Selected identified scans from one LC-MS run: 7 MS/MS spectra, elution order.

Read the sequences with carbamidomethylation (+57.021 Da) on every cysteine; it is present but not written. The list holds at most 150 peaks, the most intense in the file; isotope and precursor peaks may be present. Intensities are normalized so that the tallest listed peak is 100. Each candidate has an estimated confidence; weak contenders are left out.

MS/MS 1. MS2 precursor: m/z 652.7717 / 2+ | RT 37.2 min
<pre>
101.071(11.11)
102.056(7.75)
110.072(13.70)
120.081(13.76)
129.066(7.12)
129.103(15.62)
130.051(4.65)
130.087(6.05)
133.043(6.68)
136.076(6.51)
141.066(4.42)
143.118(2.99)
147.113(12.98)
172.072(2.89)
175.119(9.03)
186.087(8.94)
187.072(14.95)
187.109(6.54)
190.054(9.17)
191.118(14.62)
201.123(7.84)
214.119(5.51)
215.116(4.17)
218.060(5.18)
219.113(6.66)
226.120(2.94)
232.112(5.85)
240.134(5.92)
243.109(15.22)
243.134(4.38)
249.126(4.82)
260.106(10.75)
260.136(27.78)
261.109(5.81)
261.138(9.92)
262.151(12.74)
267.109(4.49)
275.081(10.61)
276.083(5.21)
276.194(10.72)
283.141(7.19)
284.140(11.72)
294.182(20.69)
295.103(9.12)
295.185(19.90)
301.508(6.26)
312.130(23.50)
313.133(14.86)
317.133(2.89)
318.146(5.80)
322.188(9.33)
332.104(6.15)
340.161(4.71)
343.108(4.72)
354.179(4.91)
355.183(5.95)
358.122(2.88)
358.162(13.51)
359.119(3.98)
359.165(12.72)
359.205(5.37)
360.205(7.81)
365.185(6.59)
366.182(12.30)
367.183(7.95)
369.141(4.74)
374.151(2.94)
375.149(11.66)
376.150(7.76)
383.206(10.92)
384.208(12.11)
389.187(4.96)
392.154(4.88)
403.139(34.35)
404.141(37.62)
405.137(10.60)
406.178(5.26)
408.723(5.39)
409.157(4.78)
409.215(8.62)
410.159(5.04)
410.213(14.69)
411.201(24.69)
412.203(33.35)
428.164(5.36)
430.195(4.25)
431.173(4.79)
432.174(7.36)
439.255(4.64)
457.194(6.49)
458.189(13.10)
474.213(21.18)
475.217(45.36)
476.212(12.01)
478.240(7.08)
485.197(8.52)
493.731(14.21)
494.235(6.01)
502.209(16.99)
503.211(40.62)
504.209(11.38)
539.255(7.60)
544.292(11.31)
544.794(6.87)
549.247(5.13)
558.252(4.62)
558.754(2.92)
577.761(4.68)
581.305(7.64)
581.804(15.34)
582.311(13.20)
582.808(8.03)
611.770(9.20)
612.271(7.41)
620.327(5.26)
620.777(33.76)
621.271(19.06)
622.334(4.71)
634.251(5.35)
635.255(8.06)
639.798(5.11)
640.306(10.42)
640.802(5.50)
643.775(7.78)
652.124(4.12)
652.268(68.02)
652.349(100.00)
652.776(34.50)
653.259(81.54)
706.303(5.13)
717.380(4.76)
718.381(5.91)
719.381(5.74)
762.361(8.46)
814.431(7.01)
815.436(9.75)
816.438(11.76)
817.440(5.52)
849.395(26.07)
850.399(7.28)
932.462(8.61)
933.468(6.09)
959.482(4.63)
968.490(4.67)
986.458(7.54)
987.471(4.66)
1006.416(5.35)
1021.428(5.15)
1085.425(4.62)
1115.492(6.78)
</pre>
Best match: (ac)-M(ox)EHSEELESR
Match confidence: fairly high, 90%
Monoisotopic mass: 1303.5350 Da
Peaks accounted for: immonium E 102.06, immonium H 110.07, y(1) 175.12, b(1) 190.05, y(2) 262.15, b(3)-CH4SO 392.15, a(3) 428.16, y(8)^2 493.73, y(8)^2 isotope 494.24, y(9)-H2O^2 549.25, y(9)^2 558.25, y(9)^2 isotope 558.75, precursor-CH4SO^2 620.78, precursor-H2O^2 643.78, precursor^2 652.78, y(6) 762.36, y(7) 849.40, y(7) isotope 850.40, y(8) 986.46, y(9) 1115.49

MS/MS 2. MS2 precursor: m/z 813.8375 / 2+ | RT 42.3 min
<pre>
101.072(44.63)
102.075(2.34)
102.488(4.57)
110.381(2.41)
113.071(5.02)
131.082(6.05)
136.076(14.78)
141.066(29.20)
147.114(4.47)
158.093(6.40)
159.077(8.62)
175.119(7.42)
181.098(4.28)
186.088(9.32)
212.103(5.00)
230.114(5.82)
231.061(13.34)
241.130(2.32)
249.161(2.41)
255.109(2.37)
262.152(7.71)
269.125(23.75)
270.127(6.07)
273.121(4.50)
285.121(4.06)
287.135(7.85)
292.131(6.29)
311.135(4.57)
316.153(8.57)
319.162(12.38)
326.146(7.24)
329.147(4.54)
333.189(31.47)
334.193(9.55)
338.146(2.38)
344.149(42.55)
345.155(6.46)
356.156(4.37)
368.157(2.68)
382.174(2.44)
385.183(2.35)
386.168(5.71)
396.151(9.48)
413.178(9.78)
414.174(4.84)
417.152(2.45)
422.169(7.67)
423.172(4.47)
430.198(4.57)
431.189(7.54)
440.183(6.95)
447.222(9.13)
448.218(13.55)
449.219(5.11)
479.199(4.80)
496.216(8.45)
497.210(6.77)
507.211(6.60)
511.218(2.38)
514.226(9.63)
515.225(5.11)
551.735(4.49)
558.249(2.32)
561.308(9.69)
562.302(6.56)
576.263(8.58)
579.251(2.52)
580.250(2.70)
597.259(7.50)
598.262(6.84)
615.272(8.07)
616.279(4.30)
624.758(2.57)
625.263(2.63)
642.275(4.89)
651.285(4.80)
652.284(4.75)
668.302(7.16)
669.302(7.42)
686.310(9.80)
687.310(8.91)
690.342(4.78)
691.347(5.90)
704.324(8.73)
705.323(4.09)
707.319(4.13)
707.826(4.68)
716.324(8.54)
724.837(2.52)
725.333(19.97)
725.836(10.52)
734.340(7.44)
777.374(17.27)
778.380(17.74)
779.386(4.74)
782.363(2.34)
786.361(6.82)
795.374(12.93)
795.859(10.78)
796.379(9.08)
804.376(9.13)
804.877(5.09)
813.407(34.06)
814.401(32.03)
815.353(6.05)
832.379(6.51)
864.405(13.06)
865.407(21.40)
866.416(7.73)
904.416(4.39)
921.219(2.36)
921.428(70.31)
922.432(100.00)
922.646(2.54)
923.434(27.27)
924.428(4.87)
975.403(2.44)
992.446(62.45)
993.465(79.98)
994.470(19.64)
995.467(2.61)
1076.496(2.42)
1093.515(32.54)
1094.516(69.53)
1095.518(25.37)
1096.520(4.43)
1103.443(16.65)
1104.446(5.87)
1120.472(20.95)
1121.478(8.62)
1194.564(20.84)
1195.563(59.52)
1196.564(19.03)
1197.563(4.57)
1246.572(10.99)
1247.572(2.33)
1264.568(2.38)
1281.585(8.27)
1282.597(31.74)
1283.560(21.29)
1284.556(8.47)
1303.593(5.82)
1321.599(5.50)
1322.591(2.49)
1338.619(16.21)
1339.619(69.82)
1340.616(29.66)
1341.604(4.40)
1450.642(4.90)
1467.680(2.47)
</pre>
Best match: DDLYQCQQEQGDK
Match confidence: fairly high, 90%
Monoisotopic mass: 1625.6628 Da
Peaks accounted for: immonium Q 101.07, immonium Q isotope 102.08, immonium Y 136.08, y(1) 147.11, b(2) 231.06, a(3) 316.15, y(3) 319.16, b(3) 344.15, b(3) isotope 345.16, y(4)-NH3 430.20, y(4) 447.22, b(4) 507.21, y(9)-H2O^2 551.74, y(5)-H2O 558.25, y(5) 576.26, y(10)^2 642.28, y(6)-H2O 686.31, y(6)-H2O isotope 687.31, y(6) 704.32, y(6) isotope 705.32, y(7) 832.38, y(9)-NH3 1103.44, y(9)-NH3 isotope 1104.45, y(9) 1120.47, y(9) isotope 1121.48
Likely interfering peptide: GTQGSTTAGSSELDASR [z=2] - b(2) 159.08, y(1) 175.12, y(2) 262.15, b(3) 287.14, y(3) 333.19, b(5) 431.19, y(4) 448.22, y(6) 690.34, y(7) 777.37, y(8) 864.41, y(9) 921.43, y(11) 1093.52, y(12) 1194.56, y(14) 1338.62, b(16) 1450.64

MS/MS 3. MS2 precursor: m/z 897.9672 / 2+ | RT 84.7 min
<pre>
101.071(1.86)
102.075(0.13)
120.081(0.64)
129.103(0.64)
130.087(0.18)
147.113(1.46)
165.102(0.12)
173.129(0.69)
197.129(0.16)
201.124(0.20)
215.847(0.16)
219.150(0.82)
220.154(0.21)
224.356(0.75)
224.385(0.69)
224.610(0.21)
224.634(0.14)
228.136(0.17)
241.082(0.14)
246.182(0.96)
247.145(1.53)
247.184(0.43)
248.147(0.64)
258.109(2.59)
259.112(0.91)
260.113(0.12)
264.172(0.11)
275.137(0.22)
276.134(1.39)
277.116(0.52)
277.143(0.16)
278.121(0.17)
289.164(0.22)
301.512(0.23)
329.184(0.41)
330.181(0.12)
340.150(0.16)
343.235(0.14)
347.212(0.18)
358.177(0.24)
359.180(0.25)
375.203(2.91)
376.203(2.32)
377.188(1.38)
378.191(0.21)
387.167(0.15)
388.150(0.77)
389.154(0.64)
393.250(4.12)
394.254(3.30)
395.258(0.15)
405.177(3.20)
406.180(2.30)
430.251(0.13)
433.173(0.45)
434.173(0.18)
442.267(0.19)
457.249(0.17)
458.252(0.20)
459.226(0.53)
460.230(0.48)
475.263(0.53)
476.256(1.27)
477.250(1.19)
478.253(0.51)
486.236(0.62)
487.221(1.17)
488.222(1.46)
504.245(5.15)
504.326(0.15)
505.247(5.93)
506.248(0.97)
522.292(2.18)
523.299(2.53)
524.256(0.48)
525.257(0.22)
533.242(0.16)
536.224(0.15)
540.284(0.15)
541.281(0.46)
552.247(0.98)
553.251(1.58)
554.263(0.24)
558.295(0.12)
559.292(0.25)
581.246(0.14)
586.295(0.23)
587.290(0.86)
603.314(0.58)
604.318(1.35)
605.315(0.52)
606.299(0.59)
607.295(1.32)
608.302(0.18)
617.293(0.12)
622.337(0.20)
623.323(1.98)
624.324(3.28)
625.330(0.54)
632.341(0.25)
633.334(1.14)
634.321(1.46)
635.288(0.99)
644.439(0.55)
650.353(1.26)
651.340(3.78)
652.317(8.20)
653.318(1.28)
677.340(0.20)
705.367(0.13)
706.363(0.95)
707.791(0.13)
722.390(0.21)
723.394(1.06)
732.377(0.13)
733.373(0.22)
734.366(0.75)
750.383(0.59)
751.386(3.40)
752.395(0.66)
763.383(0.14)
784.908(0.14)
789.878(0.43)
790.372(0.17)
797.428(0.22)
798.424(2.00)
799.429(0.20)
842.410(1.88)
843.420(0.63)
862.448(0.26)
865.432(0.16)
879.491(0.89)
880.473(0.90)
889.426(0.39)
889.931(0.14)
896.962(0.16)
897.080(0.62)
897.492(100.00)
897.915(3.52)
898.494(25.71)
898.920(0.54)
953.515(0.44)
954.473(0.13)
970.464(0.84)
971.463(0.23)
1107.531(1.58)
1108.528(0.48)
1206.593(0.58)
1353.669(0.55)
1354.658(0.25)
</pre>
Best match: LNTLFVHQPQAQENR
Match confidence: fairly high, 90%
Monoisotopic mass: 1793.9173 Da
Peaks accounted for: immonium Q 101.07, immonium Q isotope 102.08, immonium F 120.08, b(2) 228.14, y(2) 289.16, b(3) 329.18, b(4) 442.27, y(9)^2 554.26, y(5) 617.29, y(11)^2 677.34, y(7) 842.41, y(7) isotope 843.42, b(8) 953.52, y(8) 970.46, y(8) isotope 971.46, y(9) 1107.53, y(9) isotope 1108.53, y(10) 1206.59, y(11) 1353.67

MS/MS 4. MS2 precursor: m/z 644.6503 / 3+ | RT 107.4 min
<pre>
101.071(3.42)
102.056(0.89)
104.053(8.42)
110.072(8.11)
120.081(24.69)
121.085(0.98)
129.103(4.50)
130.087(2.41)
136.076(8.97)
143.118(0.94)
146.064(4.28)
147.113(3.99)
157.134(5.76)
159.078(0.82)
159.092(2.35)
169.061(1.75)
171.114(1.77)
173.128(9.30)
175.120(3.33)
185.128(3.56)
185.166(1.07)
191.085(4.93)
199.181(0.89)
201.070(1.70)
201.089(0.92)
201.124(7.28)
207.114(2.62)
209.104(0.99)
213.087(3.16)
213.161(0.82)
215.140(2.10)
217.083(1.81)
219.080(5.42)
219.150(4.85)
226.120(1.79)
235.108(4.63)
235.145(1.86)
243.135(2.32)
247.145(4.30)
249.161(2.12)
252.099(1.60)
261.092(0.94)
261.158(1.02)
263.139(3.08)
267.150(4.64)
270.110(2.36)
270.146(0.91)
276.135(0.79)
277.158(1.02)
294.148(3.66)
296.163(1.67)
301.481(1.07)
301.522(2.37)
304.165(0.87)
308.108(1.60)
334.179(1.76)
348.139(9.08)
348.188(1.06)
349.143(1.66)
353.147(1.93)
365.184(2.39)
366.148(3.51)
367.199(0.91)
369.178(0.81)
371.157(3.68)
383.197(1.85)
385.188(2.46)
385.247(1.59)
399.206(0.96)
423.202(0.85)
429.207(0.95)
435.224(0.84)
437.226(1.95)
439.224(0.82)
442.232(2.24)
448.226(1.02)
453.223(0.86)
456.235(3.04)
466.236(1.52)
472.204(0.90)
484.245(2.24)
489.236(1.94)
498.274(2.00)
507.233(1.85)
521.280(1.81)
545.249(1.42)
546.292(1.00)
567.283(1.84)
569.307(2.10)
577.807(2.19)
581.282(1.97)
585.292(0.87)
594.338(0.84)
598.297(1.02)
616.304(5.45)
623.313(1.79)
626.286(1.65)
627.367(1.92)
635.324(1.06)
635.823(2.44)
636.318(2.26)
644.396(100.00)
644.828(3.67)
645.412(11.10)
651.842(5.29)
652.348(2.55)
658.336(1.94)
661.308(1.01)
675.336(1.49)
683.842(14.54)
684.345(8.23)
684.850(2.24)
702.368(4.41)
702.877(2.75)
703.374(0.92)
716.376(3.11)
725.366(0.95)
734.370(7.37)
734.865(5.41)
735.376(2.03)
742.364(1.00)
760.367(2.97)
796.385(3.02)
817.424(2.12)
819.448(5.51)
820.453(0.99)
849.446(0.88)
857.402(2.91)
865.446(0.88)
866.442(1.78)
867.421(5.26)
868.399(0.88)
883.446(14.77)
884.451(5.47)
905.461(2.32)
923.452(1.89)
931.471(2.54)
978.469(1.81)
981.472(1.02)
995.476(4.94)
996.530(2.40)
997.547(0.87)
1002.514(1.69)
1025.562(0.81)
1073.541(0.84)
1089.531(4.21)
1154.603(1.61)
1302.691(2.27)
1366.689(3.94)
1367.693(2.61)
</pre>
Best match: MSFVTPDGTLPQHNIM(ox)K
Match confidence: high, 99%
Monoisotopic mass: 1930.9281 Da
Peaks accounted for: immonium Q 101.07, immonium M 104.05, immonium H 110.07, immonium F 120.08, immonium F isotope 121.09, y(1)-H2O 129.10, y(1)-NH3 130.09, y(1) 147.11, a(2) 191.09, b(2)-H2O 201.07, b(2) 219.08, internal-PDG 270.11, y(2) 294.15, internal-SFV 334.18, b(3)-H2O 348.14, b(3)-H2O isotope 349.14, b(3) 366.15, internal-TPDG 371.16, y(6)-NH3^2 385.19, internal-SFVT 435.22, y(7)^2 442.23, internal-PDGTL 484.25, y(4) 521.28, y(10)^2 577.81, y(5)-CH4SO 594.34, y(11)^2 635.32, y(12)-CH4SO^2 651.84, y(12)-CH4SO^2 isotope 652.35, y(5) 658.34, y(12)-NH3^2 675.34, y(12)^2 683.84, y(12)^2 isotope 684.35, y(12)^2 2nd isotope 684.85, y(13)-CH4SO^2 702.37, y(13)-H2O^2 725.37, y(13)^2 734.37, y(13)^2 isotope 734.87, y(7)-CH4SO 819.45, y(7)-CH4SO isotope 820.45, y(7) 883.45, y(7) isotope 884.45, y(8) 996.53, y(10) 1154.60, y(12)-CH4SO 1302.69, y(12) 1366.69, y(12) isotope 1367.69

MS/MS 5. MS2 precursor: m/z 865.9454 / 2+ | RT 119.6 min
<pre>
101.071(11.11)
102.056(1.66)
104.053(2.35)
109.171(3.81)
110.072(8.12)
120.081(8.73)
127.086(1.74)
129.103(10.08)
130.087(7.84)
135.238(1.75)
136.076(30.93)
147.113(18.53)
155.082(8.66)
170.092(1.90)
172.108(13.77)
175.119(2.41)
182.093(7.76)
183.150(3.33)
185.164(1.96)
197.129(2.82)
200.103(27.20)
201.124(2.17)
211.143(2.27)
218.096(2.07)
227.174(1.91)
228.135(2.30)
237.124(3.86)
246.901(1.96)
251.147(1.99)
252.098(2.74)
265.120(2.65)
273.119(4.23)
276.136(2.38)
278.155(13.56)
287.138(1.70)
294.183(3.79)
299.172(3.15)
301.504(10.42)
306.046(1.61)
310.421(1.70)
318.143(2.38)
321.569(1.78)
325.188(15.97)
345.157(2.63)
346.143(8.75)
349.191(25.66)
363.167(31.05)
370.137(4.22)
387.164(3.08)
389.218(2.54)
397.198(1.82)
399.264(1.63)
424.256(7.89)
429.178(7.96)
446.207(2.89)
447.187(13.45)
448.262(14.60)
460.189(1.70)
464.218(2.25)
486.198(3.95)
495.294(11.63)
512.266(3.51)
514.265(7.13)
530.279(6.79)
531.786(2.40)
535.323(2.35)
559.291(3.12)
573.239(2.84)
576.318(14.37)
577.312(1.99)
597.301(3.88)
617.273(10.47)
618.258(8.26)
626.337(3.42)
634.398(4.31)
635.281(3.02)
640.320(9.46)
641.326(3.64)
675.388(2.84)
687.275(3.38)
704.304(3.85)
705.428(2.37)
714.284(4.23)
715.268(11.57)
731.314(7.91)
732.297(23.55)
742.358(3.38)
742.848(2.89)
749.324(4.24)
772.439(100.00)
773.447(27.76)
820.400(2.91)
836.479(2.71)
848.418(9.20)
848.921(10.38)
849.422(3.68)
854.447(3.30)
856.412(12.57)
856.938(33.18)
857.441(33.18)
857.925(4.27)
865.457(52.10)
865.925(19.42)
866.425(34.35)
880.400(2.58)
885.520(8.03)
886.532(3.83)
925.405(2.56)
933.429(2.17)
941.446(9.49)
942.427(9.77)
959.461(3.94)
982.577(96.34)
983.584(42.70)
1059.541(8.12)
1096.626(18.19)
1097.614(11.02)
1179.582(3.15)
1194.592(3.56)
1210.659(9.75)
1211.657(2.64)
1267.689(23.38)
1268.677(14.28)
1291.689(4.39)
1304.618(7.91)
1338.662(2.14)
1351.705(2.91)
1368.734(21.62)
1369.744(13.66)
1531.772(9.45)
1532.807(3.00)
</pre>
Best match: QAYTGNNPLPVQVAMK
Match confidence: high, 99%
Monoisotopic mass: 1729.8821 Da
Peaks accounted for: a(1) 101.07, immonium M 104.05, y(1)-H2O 129.10, y(1)-NH3 130.09, immonium Y 136.08, y(1) 147.11, a(2) 172.11, b(2)-H2O 182.09, internal-PL-CO 183.15, internal-PV 197.13, b(2) 200.10, internal-PL 211.14, internal-VQ 228.14, internal-YT-CO 237.12, internal-YT 265.12, internal-TGN 273.12, y(2) 278.16, internal-QVA 299.17, internal-NPL 325.19, b(3)-H2O 345.16, b(3)-NH3 346.14, y(3) 349.19, b(3) 363.17, internal-TGNN 387.16, internal-PVQV 424.26, b(4)-H2O 446.21, b(4)-NH3 447.19, y(4) 448.26, b(4) 464.22, internal-PVQVA 495.29, internal-PLPVQ 535.32, y(5)-NH3 559.29, y(5) 576.32, b(6)-H2O 617.27, b(6)-NH3 618.26, internal-PVQVAM 626.34, internal-PLPVQV 634.40, b(6) 635.28, y(6) 675.39, b(7)-H2O 731.31, b(7)-NH3 732.30, b(7) 749.32, y(7) 772.44, y(7) isotope 773.45, precursor-H2O^2 856.94, precursor-H2O^2 isotope 857.44, y(8) 885.52, b(9)-H2O 941.45, b(9)-NH3 942.43, b(9) 959.46, y(9) 982.58, y(9) isotope 983.58, y(10) 1096.63, y(11) 1210.66, y(11) isotope 1211.66, y(12) 1267.69, y(13)-NH3 1351.71, y(13) 1368.73, y(13) isotope 1369.74

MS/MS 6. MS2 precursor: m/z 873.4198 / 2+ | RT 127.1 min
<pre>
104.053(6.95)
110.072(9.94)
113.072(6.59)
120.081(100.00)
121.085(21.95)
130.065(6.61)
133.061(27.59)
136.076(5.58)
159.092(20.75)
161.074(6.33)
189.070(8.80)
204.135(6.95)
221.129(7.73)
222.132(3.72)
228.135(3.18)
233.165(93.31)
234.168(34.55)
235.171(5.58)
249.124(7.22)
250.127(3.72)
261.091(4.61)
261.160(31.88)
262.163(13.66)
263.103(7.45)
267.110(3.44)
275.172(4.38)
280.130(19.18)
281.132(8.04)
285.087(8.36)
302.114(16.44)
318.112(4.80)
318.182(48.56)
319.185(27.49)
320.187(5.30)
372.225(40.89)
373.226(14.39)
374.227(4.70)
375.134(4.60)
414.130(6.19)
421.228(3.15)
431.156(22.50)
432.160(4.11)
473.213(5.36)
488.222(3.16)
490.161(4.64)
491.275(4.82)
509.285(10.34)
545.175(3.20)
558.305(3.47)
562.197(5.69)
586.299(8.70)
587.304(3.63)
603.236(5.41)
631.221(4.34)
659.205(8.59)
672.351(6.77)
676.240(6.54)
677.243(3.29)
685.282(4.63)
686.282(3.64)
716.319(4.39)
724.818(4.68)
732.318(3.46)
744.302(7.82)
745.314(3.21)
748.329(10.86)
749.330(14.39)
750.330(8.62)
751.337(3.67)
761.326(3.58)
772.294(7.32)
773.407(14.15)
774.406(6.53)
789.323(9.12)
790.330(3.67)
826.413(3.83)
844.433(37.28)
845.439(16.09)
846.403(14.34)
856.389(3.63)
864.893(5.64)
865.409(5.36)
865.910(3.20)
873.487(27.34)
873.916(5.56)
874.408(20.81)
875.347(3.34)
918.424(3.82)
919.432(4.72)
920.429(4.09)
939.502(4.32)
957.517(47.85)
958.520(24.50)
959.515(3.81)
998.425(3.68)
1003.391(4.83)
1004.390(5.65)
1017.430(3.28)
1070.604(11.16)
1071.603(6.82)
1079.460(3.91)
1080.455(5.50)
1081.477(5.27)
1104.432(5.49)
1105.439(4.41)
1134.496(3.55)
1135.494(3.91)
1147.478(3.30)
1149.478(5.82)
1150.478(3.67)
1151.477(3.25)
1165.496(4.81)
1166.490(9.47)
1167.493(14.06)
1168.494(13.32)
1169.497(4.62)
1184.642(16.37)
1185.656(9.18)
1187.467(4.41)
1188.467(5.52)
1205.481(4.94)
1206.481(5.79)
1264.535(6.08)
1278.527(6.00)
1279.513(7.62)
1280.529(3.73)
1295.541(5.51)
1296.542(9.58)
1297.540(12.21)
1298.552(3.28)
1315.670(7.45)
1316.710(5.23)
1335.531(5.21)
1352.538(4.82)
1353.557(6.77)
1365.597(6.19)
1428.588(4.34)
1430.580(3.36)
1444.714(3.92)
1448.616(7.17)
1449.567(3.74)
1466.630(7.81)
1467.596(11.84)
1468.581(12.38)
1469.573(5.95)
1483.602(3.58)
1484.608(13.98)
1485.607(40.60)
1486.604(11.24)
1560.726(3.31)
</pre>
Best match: WDEMNIIATYHPAGK
Match confidence: high, 99%
Monoisotopic mass: 1744.8243 Da
Peaks accounted for: immonium M 104.05, immonium H 110.07, immonium Y 136.08, immonium W 159.09, y(2) 204.14, y(3) 275.17, b(2) 302.11, y(4) 372.23, y(4) isotope 373.23, y(4) 2nd isotope 374.23, internal-EMN 375.13, b(3) 431.16, b(3) isotope 432.16, internal-ATYH 473.21, internal-DEMN 490.16, y(5) 509.29, b(4) 562.20, b(5)-NH3 659.21, y(6) 672.35, b(5) 676.24, b(5) isotope 677.24, a(6) 761.33, b(6)-NH3 772.29, b(6) 789.32, b(6) isotope 790.33, y(8)-H2O 826.41, y(8) 844.43, y(8) isotope 845.44, y(9)-H2O 939.50, y(9) 957.52, y(9) isotope 958.52, y(9) 2nd isotope 959.52, y(10) 1070.60, y(10) isotope 1071.60, y(11) 1184.64, y(12) 1315.67, y(13) 1444.71

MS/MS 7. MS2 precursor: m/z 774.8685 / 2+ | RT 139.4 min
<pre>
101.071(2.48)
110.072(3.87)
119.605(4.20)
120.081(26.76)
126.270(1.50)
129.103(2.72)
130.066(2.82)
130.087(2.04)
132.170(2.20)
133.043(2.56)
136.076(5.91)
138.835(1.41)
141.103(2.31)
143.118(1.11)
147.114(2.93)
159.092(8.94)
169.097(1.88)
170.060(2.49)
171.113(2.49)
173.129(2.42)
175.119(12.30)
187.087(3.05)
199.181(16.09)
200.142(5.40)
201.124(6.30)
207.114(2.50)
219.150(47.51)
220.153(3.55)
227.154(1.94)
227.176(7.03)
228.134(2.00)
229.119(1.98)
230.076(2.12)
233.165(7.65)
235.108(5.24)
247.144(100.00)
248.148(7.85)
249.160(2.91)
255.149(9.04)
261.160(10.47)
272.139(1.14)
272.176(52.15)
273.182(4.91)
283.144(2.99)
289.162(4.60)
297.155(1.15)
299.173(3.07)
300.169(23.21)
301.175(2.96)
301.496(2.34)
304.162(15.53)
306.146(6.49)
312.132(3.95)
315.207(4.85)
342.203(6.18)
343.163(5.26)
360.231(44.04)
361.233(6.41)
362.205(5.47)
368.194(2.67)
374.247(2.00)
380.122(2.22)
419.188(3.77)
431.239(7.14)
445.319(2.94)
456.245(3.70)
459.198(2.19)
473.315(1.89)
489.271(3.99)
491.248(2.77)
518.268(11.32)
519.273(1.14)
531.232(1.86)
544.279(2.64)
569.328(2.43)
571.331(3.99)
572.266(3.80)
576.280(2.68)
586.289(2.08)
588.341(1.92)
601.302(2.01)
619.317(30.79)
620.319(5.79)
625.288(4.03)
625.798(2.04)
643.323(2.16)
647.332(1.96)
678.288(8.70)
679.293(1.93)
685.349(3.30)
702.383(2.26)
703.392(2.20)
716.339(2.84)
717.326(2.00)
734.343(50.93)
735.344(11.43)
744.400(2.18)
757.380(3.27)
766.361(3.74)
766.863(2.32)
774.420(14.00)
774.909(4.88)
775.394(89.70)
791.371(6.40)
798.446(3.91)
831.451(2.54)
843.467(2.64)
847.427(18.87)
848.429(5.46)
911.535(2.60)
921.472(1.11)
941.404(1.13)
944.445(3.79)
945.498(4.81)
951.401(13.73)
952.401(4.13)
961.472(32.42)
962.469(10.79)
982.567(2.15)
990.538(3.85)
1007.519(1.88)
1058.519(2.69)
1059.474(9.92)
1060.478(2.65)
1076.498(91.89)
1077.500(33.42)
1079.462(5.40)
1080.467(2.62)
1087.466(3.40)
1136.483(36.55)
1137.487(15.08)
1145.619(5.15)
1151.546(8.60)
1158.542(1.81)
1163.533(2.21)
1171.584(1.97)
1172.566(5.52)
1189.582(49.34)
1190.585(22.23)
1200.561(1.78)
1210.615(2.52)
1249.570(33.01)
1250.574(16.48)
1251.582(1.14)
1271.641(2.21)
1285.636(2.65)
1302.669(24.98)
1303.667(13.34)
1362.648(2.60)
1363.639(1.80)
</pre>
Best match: WIIGQCLCVDER
Match confidence: high, 99%
Monoisotopic mass: 1547.7225 Da
Peaks accounted for: immonium Q 101.07, immonium C(cam) 133.04, immonium W 159.09, y(1) 175.12, a(2) 272.18, a(2) isotope 273.18, internal-IGQ 299.17, b(2) 300.17, b(2) isotope 301.18, y(2) 304.16, y(3) 419.19, internal-IGQC 459.20, y(8)-H2O^2 531.23, y(10)^2 625.29, y(5) 678.29, y(5) isotope 679.29, precursor-NH3^2 766.36, precursor-NH3^2 isotope 766.86, y(6) 791.37, y(7) 951.40, y(7) isotope 952.40, y(8) 1079.46, y(8) isotope 1080.47, y(9) 1136.48, y(9) isotope 1137.49, y(10) 1249.57, y(10) isotope 1250.57, y(10) 2nd isotope 1251.58, y(11) 1362.65
Likely interfering peptide: VFLIDNLDTSAANR [z=2] - b(2) 247.14, y(2) 289.16, b(3) 360.23, y(4) 431.24, b(4) 473.32, y(5) 518.27, b(5) 588.34, y(6) 619.32, b(6) 702.38, y(7) 734.34, y(8) 847.43, y(9) 961.47, y(10) 1076.50, y(11) 1189.58, y(12) 1302.67

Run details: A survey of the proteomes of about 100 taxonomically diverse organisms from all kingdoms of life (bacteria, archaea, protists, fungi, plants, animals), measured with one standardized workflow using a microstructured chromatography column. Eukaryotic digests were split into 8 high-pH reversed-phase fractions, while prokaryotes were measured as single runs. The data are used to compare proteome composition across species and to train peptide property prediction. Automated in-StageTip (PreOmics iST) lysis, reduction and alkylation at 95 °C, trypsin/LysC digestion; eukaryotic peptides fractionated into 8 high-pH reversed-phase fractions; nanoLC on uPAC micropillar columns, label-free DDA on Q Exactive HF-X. Sample conditions: organism: Gallus gallus; fraction: high-pH fraction 7. The enzyme used for digestion was trypsin. Fragmented using HCD.